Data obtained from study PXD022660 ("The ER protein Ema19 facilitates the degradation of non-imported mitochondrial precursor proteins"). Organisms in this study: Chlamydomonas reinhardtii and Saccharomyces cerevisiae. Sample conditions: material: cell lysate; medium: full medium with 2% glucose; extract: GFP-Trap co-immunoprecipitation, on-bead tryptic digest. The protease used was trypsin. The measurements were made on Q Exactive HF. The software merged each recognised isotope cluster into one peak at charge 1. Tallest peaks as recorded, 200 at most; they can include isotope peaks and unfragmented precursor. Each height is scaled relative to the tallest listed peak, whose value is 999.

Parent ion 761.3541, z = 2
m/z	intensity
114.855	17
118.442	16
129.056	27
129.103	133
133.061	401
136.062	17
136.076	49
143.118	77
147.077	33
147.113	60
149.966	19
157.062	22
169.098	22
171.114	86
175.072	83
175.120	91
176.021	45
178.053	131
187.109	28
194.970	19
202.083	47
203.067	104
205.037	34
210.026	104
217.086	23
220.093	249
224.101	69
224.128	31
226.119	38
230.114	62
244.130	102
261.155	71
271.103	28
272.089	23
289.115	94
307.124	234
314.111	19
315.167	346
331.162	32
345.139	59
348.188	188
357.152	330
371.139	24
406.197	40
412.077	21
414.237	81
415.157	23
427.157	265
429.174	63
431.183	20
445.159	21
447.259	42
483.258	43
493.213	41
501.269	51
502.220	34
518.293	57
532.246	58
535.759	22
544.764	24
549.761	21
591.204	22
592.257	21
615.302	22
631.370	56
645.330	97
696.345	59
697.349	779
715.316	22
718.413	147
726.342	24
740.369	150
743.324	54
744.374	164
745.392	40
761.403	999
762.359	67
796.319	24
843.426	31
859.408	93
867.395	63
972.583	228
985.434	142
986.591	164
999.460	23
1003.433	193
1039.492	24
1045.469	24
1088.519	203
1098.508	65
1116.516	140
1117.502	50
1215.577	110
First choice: VADSKGGEDGSLVSSN
Confidence in the match: 95%
Other possibilities: none
Modified residues: none
Calculated mass: 1520.6954 Da
Precursor mass error: -1.2 ppm
Backbone bonds with an ion: 8 of 15
Protein match: Non-histone protein 10 (NHP10, Q03435)
Species: Saccharomyces cerevisiae
Stretches of unproven order: V1-A2, D3-K5, E8-S11
Peak assignments:
133.061 y1
220.093 y2
307.124 y3
406.197 y4
171.114 b2
501.269 b5
615.302 b7
1003.433 b11
502.220 b11^2
1116.516 b12
1215.577 b13
202.083 y2-H2O
203.067 y2-NH3
289.115 y3-H2O
645.330 y7-H2O
483.258 b5-H2O
726.342 b8-H2O
985.434 b11-H2O
493.213 b11-H2O^2
1098.508 b12-H2O
549.761 b12-H2O^2
143.118 a2
1088.519 a12
331.162 int. DSK